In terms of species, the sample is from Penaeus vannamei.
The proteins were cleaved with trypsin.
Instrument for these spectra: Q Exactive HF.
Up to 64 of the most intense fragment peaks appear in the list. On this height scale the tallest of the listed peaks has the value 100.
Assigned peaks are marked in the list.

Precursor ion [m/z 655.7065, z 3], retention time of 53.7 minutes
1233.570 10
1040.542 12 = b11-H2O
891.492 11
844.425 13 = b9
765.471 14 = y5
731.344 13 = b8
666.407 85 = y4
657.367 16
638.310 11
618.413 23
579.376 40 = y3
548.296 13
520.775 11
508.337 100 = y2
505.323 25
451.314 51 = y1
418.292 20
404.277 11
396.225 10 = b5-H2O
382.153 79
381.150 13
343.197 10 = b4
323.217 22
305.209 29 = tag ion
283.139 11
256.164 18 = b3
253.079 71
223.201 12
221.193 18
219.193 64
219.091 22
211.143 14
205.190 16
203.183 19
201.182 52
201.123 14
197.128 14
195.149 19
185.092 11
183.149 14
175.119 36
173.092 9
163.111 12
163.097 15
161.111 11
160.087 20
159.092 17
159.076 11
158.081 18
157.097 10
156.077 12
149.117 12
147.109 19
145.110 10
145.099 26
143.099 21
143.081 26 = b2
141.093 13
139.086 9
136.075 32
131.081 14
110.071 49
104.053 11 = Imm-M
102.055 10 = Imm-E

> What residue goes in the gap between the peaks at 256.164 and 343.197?
Delta = 87.033; match: serine (S) (residue mass 87.032).

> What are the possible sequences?
AALSAEGMILTAAVSAGK[+304.2054]
Match confidence: confident

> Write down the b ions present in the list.
b2, b3, b4, b8 and b9.

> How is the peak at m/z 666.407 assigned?
At m/z 666.407: y4, corresponding to the last 4 residues (SAGK), charge 1+.

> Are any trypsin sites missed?
It has none.

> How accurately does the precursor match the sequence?
Against the calculated m/z of 655.7046, the error is +2.9 ppm.